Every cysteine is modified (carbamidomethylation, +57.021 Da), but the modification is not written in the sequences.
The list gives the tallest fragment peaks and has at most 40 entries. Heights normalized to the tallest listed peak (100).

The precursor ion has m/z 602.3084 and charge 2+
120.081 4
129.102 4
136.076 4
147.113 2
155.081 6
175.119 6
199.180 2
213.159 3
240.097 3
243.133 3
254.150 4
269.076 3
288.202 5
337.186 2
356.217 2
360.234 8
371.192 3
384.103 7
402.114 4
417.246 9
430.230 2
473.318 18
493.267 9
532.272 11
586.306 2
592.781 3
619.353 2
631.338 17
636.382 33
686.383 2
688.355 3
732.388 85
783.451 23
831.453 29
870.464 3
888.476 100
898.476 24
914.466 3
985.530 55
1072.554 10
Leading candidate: MSPGVTVDELR [0.99]
Mods: none; Formula: C50H86N14O18S; Theoretical neutral mass: 1202.5965 Da; Precursor mass error: +4.8 ppm; Order taken from the database: none
Assigned peaks: int PG (155.08) | y1 (175.12) | int EL (243.13) | int PGV (254.15) | y2 (288.20) | y3 (417.25) | y9(2+) (493.27) | y4 (532.27) | y5 (631.34) | y6 (732.39) | y7 (831.45) | y8-H2O (870.46) | y8 (888.48) | y9 (985.53) | y10 (1072.55)

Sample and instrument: Sample source (organism): Polytomella sp. SAG 198.80. Digestion was done with trypsin. Measurements were performed with Q Exactive HF as the instrument.